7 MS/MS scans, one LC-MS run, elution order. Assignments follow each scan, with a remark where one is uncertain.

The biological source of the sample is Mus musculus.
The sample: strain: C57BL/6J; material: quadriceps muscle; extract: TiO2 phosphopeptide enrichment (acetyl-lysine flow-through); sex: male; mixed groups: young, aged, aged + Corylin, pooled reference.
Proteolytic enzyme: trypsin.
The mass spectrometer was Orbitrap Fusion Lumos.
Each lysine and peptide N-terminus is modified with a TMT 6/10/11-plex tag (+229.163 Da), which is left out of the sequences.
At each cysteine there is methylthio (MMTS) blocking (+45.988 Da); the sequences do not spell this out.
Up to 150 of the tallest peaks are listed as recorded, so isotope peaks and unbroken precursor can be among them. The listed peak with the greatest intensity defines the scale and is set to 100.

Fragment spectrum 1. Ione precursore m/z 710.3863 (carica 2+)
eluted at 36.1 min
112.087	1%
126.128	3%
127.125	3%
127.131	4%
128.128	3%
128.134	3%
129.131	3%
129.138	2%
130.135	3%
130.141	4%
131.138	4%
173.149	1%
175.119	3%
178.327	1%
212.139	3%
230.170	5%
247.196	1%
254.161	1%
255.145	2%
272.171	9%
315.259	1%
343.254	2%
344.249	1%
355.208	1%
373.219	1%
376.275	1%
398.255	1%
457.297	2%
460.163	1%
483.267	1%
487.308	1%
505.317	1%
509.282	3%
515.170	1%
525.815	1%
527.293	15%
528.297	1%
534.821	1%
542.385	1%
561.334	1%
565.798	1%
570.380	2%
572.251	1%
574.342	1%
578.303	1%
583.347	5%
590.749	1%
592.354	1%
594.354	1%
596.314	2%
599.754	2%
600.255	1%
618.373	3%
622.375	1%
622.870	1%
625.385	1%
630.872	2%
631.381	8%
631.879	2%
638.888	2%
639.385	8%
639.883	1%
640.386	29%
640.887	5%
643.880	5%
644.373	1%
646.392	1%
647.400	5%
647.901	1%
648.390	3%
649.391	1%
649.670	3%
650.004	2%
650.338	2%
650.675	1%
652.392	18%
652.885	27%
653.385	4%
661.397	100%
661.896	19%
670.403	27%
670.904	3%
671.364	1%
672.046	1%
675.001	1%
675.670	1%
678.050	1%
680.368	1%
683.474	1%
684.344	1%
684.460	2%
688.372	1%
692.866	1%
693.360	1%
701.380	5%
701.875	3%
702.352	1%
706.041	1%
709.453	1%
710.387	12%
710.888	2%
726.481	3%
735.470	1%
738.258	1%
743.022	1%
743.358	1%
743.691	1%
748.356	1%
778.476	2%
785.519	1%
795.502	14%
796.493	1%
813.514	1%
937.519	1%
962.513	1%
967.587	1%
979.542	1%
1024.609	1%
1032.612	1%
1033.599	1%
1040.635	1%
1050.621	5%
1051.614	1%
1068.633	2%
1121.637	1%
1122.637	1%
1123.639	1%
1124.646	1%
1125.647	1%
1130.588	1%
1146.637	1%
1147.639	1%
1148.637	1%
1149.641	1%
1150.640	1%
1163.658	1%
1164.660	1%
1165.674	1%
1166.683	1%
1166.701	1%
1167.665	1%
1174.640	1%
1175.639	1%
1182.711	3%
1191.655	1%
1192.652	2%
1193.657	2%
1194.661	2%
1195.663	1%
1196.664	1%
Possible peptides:
1) LNLRS[Phospho]PGTPR | 99%
Precursor mass error: -1.2 ppm
From protein: DIS3-like exonuclease 2 (Dis3l2, Q8CI75)
Neutral mass: 1418.758 Da
Identified fragments: 112.087 is imm. R-17; 126.128 is reporter; 127.125 is reporter; 127.131 is reporter; 128.128 is reporter; 128.134 is reporter; 129.131 is reporter; 129.138 is reporter; 130.135 is reporter; 130.141 is reporter; 131.138 is reporter; 175.119 is y1; 230.170 is cleaved tag; 254.161 is y2-18; 255.145 is y2-17; 272.171 is y2; 315.259 is a1; 343.254 is b1; 355.208 is y3-18; 373.219 is y3; 398.255 is b5-98^2+; 457.297 is b2; 509.282 is y5-18; 525.815 is b8-98^2+; 527.293 is y5; 528.297 is y5 isotope; 542.385 is a3; 565.798 is b8-18^2+; 570.380 is b3; 574.342 is b9-98^2+; 596.314 is y6-98; 661.397 is prec-98^2+; 661.896 is prec-98^2+ isotope; 701.380 is prec-18^2+; 710.387 is prec^2+; 710.888 is prec^2+ isotope; 726.481 is b4; 795.502 is b5-98; 979.542 is y9-98; 1050.621 is b8-98; 1130.588 is b8-18

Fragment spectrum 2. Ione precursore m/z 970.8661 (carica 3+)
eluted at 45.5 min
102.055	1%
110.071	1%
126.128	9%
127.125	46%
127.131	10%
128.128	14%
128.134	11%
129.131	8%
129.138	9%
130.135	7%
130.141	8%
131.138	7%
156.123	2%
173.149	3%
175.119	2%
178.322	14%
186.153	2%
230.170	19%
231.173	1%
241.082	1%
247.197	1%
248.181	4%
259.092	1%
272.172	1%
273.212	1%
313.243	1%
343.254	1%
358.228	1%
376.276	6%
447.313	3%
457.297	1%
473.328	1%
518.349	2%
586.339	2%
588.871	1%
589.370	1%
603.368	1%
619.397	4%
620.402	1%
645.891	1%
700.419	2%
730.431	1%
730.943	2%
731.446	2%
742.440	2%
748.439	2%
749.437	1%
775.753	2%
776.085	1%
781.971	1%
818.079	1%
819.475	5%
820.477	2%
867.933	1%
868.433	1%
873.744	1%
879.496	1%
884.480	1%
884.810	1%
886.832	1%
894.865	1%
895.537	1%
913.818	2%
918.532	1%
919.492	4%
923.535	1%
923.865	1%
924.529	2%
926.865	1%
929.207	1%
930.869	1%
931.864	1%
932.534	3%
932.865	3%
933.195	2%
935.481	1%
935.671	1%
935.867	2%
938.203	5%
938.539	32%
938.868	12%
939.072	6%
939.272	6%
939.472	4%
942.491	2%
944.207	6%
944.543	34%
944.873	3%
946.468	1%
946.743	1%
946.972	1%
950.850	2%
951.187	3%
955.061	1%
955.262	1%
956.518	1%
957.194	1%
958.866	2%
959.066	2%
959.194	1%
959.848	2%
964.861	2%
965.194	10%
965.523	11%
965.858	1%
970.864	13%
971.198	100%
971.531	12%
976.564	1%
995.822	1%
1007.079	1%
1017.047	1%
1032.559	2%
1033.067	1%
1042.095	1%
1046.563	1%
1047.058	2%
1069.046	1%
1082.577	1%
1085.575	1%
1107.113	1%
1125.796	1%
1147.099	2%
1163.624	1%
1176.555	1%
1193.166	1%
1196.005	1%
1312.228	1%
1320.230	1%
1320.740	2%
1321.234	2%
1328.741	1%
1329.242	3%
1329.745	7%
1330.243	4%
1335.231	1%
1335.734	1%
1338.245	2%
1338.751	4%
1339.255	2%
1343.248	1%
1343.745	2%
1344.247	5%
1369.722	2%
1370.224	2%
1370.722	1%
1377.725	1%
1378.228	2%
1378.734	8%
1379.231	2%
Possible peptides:
1) LNERHY[Phospho]GGLTGLNKAETAAK | 75%
2) LNERHYGGLT[Phospho]GLNKAETAAK | 20%
Too few site-determining ions to place the modification firmly.
Neutral mass: 2909.576 Da
Identified fragments (top candidate): 102.055 is imm. E; 110.071 is imm. H; 126.128 is reporter; 127.125 is reporter; 127.131 is reporter; 128.128 is reporter; 128.134 is reporter; 129.131 is reporter; 129.138 is reporter; 130.135 is reporter; 130.141 is reporter; 131.138 is reporter; 230.170 is cleaved tag; 231.173 is cleaved tag isotope; 343.254 is b1; 376.276 is y1; 447.313 is y2; 457.297 is b2; 518.349 is y3; 586.339 is b3; 588.871 is y7^2+; 589.370 is y7^2+ isotope; 619.397 is y4; 620.402 is y4 isotope; 645.891 is y8^2+; 730.431 is y5-18; 730.943 is y10^2+; 731.446 is y10^2+ isotope; 742.440 is b4; 748.439 is y5; 749.437 is y5 isotope; 775.753 is y17^3+; 776.085 is y17^3+ isotope; 819.475 is y6; 820.477 is y6 isotope; 867.933 is b13^2+; 868.433 is b13^2+ isotope; 879.496 is b5; 938.203 is prec-98^3+; 964.861 is prec-18^3+; 965.194 is prec-17^3+; 965.523 is prec-17^3+ isotope; 965.858 is prec-17^3+ 2nd isotope; 970.864 is prec^3+; 1046.563 is b14^2+; 1047.058 is b14^2+ isotope

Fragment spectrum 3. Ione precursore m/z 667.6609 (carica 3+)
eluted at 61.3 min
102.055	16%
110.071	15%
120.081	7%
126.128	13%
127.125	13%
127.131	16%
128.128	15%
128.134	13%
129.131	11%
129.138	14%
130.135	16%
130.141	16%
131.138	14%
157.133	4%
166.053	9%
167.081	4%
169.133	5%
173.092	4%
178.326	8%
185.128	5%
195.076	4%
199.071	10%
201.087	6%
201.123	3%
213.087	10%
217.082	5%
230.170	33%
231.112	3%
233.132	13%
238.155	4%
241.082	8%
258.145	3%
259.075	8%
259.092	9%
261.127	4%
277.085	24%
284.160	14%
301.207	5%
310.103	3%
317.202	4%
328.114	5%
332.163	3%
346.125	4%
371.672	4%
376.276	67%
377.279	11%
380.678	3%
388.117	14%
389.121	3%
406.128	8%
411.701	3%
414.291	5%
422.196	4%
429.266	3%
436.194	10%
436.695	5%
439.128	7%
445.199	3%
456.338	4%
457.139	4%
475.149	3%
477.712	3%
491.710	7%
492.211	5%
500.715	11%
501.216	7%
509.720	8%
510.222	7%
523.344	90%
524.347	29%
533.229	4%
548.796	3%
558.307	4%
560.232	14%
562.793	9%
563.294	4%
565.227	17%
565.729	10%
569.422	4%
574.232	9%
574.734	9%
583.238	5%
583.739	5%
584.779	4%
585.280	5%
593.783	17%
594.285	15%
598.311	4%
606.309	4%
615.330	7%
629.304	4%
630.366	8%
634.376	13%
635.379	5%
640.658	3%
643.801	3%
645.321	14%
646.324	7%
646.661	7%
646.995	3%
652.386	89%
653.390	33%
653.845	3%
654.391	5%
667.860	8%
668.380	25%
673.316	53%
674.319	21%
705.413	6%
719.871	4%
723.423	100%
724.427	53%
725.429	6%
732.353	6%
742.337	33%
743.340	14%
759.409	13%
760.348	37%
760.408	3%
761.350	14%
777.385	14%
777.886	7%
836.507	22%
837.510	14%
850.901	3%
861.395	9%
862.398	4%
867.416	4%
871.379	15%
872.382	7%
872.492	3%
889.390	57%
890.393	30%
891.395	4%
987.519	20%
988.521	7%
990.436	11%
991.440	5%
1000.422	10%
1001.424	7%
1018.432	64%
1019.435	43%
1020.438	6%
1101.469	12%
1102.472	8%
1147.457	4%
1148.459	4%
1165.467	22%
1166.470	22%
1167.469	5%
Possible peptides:
1) SY[Phospho]LSEEM[Oxidation]IAEFK | 99%
Precursor mass error: -0.5 ppm
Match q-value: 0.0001
From protein: Troponin C, skeletal muscle (Tnnc2, P20801)
Neutral mass: 1999.961 Da
Identified fragments: 102.055 is imm. E; 120.081 is imm. F; 126.128 is reporter; 127.125 is reporter; 127.131 is reporter; 128.128 is reporter; 128.134 is reporter; 129.131 is reporter; 129.138 is reporter; 130.135 is reporter; 130.141 is reporter; 131.138 is reporter; 157.133 is internal IA-28; 173.092 is internal AE-28; 185.128 is internal IA; 199.071 is internal SE-18; 201.087 is internal AE; 201.123 is internal LS; 217.082 is internal SE; 230.170 is cleaved tag; 233.132 is internal M[Oxidation]I-28; 241.082 is internal EE-18; 259.075 is internal EM[Oxidation]-18; 259.092 is internal EE; 261.127 is internal M[Oxidation]I; 277.085 is internal EM[Oxidation]; 317.202 is b1; 328.114 is internal SEE-18; 332.163 is internal M[Oxidation]IA; 346.125 is internal SEE; 376.276 is y1; 377.279 is y1 isotope; 388.117 is internal EEM[Oxidation]-18; 389.121 is internal EEM[Oxidation]-18 isotope; 406.128 is internal EEM[Oxidation]; 523.344 is y2; 524.347 is y2 isotope; 560.232 is b2; 634.376 is y3-18; 635.379 is y3-18 isotope; 645.321 is a3; 646.324 is prec-64^3+; 646.661 is prec-64^3+ isotope; 646.995 is prec-64^3+ 2nd isotope; 652.386 is y3; 653.390 is y3 isotope; 654.391 is y3 2nd isotope; 673.316 is b3; 674.319 is b3 isotope; 705.413 is y4-18; 723.423 is y4; 724.427 is y4 isotope; 725.429 is y4 2nd isotope; 732.353 is a4; 742.337 is b4-18; 743.340 is b4-18 isotope; 760.348 is b4; 761.350 is b4 isotope; 836.507 is y5; 837.510 is y5 isotope; 861.395 is a5; 862.398 is a5 isotope; 871.379 is b5-18; 872.382 is b5-18 isotope; 889.390 is b5; 890.393 is b5 isotope; 891.395 is b5 2nd isotope; 990.436 is a6; 991.440 is a6 isotope; 1000.422 is b6-18; 1001.424 is b6-18 isotope; 1018.432 is b6; 1019.435 is b6 isotope; 1020.438 is b6 2nd isotope; 1101.469 is b7-64; 1102.472 is b7-64 isotope; 1147.457 is b7-18; 1148.459 is b7-18 isotope; 1165.467 is b7; 1166.470 is b7 isotope; 1167.469 is b7 2nd isotope

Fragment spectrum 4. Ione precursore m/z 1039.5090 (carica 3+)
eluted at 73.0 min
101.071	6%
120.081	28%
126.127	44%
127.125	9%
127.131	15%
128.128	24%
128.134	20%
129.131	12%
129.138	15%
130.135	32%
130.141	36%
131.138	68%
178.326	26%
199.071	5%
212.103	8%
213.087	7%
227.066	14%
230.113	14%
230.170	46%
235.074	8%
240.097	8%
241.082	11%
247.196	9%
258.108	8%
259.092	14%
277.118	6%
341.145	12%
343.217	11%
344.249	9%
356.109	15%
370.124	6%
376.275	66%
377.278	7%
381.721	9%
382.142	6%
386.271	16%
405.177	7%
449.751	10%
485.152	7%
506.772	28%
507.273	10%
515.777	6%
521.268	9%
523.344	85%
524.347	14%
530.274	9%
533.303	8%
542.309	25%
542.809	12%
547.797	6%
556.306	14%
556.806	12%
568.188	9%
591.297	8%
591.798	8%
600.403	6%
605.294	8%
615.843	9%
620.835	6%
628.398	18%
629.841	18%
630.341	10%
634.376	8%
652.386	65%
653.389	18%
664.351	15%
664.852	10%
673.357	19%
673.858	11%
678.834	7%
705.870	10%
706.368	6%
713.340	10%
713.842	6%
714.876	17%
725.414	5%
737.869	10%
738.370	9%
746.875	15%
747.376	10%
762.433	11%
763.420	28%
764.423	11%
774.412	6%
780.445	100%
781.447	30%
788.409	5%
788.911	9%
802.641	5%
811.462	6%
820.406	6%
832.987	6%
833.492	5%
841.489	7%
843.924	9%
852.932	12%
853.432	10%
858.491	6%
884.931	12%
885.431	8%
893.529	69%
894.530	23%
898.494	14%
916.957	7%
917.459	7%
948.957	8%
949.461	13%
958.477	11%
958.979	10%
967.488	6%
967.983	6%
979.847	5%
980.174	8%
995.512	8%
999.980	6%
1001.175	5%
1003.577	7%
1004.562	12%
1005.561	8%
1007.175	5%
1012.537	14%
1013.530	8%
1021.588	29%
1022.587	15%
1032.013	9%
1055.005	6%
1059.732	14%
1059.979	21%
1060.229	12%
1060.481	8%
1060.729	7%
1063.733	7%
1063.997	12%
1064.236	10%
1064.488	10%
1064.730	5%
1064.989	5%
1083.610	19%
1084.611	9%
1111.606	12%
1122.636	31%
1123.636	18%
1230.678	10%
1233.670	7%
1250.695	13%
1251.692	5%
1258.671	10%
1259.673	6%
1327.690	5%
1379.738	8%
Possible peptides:
1) RIEGGSS[Phospho]NVFSM[Oxidation]FEQTQIQEFK | 65%
2) RIEGGS[Phospho]SNVFSM[Oxidation]FEQTQIQEFK | 35%
Too few site-determining ions to place the modification firmly.
Neutral mass: 3115.505 Da
Identified fragments (top candidate): 101.071 is imm. Q; 120.081 is imm. F; 126.127 is reporter; 127.125 is reporter; 127.131 is reporter; 128.128 is reporter; 128.134 is reporter; 129.131 is reporter; 129.138 is reporter; 130.135 is reporter; 130.141 is reporter; 131.138 is reporter; 212.103 is internal QT-18; 230.113 is internal QT; 230.170 is cleaved tag; 235.074 is internal SM[Oxidation]; 240.097 is internal EQ-18; 258.108 is internal EQ; 277.118 is internal FE; 343.217 is b4^2+; 376.275 is y1; 377.278 is y1 isotope; 381.721 is y4-18^2+; 382.142 is internal FSM[Oxidation]; 386.271 is b1; 405.177 is internal FEQ; 449.751 is b7-98^2+; 506.772 is b8-98^2+; 507.273 is b8-98^2+ isotope; 523.344 is y2; 524.347 is y2 isotope; 556.306 is b9-98^2+; 556.806 is b9-98^2+ isotope; 600.403 is a3; 605.294 is b9^2+; 628.398 is b3; 629.841 is b10-98^2+; 630.341 is b10-98^2+ isotope; 634.376 is y3-18; 652.386 is y3; 653.389 is y3 isotope; 673.357 is b11-98^2+; 673.858 is b11-98^2+ isotope; 678.834 is b10^2+; 713.340 is b11-18^2+; 713.842 is b11-18^2+ isotope; 725.414 is b5-17; 746.875 is b12-98^2+; 747.376 is b12-98^2+ isotope; 762.433 is y4-18; 763.420 is y4-17; 764.423 is y4-17 isotope; 780.445 is y4; 781.447 is y4 isotope; 811.462 is b6-18; 820.406 is b13-98^2+; 884.931 is b14-98^2+; 885.431 is b14-98^2+ isotope; 893.529 is y5; 894.530 is y5 isotope; 898.494 is b7-98; 948.957 is b15-98^2+; 949.461 is b15-98^2+ isotope; 1003.577 is y6-18; 1004.562 is y6-17; 1005.561 is y6-17 isotope; 1012.537 is b8-98; 1021.588 is y6; 1022.587 is y6 isotope; 1111.606 is b9-98; 1122.636 is y7; 1123.636 is y7 isotope; 1233.670 is y8-17; 1250.695 is y8; 1251.692 is y8 isotope; 1258.671 is b10-98; 1259.673 is b10-98 isotope; 1379.738 is y9

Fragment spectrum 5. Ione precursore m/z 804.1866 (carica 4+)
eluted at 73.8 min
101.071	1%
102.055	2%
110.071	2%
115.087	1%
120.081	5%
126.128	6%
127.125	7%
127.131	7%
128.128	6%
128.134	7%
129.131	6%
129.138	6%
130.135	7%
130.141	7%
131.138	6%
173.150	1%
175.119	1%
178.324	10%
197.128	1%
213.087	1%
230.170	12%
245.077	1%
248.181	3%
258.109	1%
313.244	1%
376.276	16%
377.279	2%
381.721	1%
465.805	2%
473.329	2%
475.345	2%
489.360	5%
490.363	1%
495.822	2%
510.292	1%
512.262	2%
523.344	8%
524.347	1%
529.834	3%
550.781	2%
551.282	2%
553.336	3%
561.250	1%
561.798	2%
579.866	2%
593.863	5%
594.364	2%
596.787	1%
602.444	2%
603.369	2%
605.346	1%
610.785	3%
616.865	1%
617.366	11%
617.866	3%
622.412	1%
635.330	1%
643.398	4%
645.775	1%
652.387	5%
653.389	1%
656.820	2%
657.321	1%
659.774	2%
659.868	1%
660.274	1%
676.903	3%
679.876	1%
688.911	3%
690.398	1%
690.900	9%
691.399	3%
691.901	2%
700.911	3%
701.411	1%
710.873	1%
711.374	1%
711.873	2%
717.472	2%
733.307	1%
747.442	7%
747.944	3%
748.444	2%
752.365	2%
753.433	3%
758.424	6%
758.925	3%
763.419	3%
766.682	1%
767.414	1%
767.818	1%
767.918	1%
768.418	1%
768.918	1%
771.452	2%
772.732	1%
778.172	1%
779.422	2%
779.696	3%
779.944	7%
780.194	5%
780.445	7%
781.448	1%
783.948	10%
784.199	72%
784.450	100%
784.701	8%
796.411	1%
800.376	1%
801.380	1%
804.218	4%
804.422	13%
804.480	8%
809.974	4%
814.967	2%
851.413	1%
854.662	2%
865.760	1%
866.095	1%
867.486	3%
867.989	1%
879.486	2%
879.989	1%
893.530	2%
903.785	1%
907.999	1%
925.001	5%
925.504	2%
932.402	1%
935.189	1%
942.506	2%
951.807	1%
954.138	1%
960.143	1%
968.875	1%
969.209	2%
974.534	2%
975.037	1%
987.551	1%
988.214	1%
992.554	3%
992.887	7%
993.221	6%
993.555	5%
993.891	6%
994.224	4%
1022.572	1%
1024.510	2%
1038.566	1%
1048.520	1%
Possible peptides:
1) TKLEQQVDDLEGS[Phospho]LEQEKK | 90%
Precursor mass error: -5.6 ppm
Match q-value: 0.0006
Neutral mass: 3212.717 Da
Identified fragments: 101.071 is imm. Q; 102.055 is imm. E; 126.128 is reporter; 127.125 is reporter; 127.131 is reporter; 128.128 is reporter; 128.134 is reporter; 129.131 is reporter; 129.138 is reporter; 130.135 is reporter; 130.141 is reporter; 131.138 is reporter; 230.170 is cleaved tag; 376.276 is y1; 377.279 is y1 isotope; 465.805 is b4^2+; 495.822 is y4^2+; 529.834 is b5^2+; 593.863 is b6^2+; 594.364 is b6^2+ isotope; 643.398 is b7^2+; 700.911 is b8^2+; 701.411 is b8^2+ isotope; 758.424 is b9^2+; 758.925 is b9^2+ isotope; 779.696 is prec-98^4+; 779.944 is prec-98^4+ isotope; 780.194 is prec-98^4+ 2nd isotope; 780.445 is prec-98^4+ 3rd isotope; 814.967 is b10^2+; 879.486 is b11^2+; 879.989 is b11^2+ isotope; 907.999 is b12^2+; 942.506 is b13-98^2+

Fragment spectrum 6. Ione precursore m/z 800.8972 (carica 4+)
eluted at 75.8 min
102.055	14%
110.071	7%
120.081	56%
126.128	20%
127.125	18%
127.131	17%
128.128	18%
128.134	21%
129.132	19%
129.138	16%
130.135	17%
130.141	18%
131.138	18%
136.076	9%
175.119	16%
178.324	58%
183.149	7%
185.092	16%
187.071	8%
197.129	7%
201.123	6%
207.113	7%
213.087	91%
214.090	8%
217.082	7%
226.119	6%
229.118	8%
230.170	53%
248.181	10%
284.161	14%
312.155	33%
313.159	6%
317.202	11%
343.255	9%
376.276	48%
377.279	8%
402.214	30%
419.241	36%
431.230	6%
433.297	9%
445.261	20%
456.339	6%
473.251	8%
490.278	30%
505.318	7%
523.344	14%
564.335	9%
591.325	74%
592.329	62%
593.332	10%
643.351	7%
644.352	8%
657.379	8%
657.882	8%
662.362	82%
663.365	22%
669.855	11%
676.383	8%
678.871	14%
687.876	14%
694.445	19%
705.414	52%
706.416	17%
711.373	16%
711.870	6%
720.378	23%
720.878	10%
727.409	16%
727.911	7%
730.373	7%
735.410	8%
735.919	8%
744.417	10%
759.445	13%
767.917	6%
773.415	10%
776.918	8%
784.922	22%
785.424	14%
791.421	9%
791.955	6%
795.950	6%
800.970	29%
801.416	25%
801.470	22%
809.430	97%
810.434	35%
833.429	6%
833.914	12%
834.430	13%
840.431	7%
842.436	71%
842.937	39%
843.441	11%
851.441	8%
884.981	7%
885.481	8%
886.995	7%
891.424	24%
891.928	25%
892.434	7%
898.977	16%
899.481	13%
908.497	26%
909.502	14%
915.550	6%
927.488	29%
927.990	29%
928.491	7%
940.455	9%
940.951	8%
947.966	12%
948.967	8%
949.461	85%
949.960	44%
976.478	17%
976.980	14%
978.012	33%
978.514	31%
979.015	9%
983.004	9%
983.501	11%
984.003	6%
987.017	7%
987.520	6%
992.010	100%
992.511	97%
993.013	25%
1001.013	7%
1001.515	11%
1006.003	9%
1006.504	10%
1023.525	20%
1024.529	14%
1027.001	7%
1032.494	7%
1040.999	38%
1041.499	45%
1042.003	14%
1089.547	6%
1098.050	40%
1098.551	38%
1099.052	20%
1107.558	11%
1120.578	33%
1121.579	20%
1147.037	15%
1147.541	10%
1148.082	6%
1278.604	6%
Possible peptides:
1) SQFLPINQRAS[Phospho]DDLGEPDVFATAPFR | 99%
Precursor mass error: +1.7 ppm
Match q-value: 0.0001
Neutral mass: 3199.560 Da
Identified fragments: 102.055 is imm. E; 120.081 is imm. F; 126.128 is reporter; 127.125 is reporter; 127.131 is reporter; 128.128 is reporter; 128.134 is reporter; 129.132 is reporter; 129.138 is reporter; 130.135 is reporter; 130.141 is reporter; 131.138 is reporter; 175.119 is y1; 185.092 is internal PD-28; 187.071 is internal GE; 201.123 is internal DL-28; 213.087 is internal PD; 214.090 is internal PD isotope; 229.118 is internal DL; 230.170 is cleaved tag; 312.155 is internal PDV; 313.159 is internal PDV isotope; 317.202 is b1; 402.214 is y3-17; 419.241 is y3; 445.261 is b2; 473.251 is y4-17; 490.278 is y4; 564.335 is a3; 591.325 is y5; 644.352 is y6-18; 657.379 is b9^2+; 657.882 is b9^2+ isotope; 662.362 is y6; 663.365 is y6 isotope; 705.414 is b4; 706.416 is b4 isotope; 727.409 is b11-98^2+; 727.911 is b11-98^2+ isotope; 784.922 is b12-98^2+; 785.424 is b12-98^2+ isotope; 791.421 is y7-18; 809.430 is y7; 810.434 is y7 isotope; 833.914 is b12^2+; 842.436 is b13-98^2+; 842.937 is b13-98^2+ isotope; 843.441 is b13-98^2+ 2nd isotope; 891.424 is b13^2+; 891.928 is b13^2+ isotope; 892.434 is b13^2+ 2nd isotope; 898.977 is b14-98^2+; 899.481 is b14-98^2+ isotope; 908.497 is y8; 909.502 is y8 isotope; 915.550 is b6; 927.488 is b15-98^2+; 927.990 is b15-98^2+ isotope; 928.491 is b15-98^2+ 2nd isotope; 947.966 is b14^2+; 976.478 is b15^2+; 976.980 is b15^2+ isotope; 992.010 is b16-98^2+; 992.511 is b16-98^2+ isotope; 993.013 is b16-98^2+ 2nd isotope; 1023.525 is y9; 1024.529 is y9 isotope; 1032.494 is b16-17^2+; 1040.999 is b16^2+; 1041.499 is b16^2+ isotope; 1042.003 is b16^2+ 2nd isotope; 1098.050 is b18-98^2+; 1098.551 is b18-98^2+ isotope; 1099.052 is b18-98^2+ 2nd isotope; 1120.578 is y10; 1121.579 is y10 isotope; 1147.037 is b18^2+; 1147.541 is b18^2+ isotope

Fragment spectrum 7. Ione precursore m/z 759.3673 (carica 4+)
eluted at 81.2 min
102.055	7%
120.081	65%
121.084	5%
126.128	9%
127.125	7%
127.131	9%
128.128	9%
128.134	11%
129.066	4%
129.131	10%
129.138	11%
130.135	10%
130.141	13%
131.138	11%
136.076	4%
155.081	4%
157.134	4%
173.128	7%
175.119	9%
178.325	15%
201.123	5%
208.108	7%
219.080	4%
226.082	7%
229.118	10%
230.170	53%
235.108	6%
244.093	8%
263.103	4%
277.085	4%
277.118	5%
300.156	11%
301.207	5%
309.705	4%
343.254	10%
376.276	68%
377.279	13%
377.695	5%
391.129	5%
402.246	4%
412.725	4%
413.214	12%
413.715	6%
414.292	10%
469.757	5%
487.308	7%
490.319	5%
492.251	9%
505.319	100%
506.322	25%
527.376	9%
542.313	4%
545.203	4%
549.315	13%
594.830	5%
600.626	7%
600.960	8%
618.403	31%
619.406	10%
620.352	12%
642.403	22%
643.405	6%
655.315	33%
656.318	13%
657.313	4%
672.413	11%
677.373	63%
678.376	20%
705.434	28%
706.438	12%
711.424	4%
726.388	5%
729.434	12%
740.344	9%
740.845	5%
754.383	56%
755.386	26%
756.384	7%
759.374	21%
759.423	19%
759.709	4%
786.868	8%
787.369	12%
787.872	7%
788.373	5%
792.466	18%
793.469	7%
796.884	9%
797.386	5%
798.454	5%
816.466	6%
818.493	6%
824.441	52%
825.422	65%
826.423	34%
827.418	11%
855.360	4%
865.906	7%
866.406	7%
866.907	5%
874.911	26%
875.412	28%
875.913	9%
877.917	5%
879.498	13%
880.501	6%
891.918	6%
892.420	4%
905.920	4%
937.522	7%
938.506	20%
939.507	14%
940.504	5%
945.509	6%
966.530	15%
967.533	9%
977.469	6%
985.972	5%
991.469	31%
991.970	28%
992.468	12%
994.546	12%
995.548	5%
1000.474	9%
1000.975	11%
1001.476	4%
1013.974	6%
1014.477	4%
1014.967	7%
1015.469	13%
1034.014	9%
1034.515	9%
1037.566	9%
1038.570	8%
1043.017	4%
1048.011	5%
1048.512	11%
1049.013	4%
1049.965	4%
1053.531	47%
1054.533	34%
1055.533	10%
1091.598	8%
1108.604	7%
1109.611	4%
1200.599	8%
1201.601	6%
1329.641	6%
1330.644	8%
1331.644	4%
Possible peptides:
1) ALLDSSENCDRLSS[Phospho]PPGLFGAFNIR | 90%
2) ALLDSSENCDRLS[Phospho]SPPGLFGAFNIR | 5%
Too few site-determining ions to place the modification firmly.
Precursor mass error: +3.6 ppm
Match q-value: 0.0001
From protein: Regulation of nuclear pre-mRNA domain-containing protein 2 (Rprd2, Q6NXI6)
Neutral mass: 3033.440 Da
Identified fragments (top candidate): 102.055 is imm. E; 120.081 is imm. F; 121.084 is imm. F isotope; 126.128 is reporter; 127.125 is reporter; 127.131 is reporter; 128.128 is reporter; 128.134 is reporter; 129.131 is reporter; 129.138 is reporter; 130.135 is reporter; 130.141 is reporter; 131.138 is reporter; 175.119 is y1; 230.170 is cleaved tag; 301.207 is b1; 402.246 is y3; 412.725 is y7^2+; 414.292 is b2; 527.376 is b3; 549.315 is y4; 594.830 is y11^2+; 620.352 is y5; 642.403 is b4; 643.405 is b4 isotope; 677.373 is y6; 678.376 is y6 isotope; 711.424 is b5-18; 729.434 is b5; 740.344 is b11^2+; 740.845 is b11^2+ isotope; 796.884 is b12^2+; 797.386 is b12^2+ isotope; 798.454 is b6-18; 816.466 is b6; 824.441 is y7; 874.911 is b14-98^2+; 875.412 is b14-98^2+ isotope; 875.913 is b14-98^2+ 2nd isotope; 937.522 is y8; 945.509 is b7; 994.546 is y9; 995.548 is y9 isotope; 1000.474 is b17-98^2+; 1000.975 is b17-98^2+ isotope; 1001.476 is b17-98^2+ 2nd isotope; 1091.598 is y10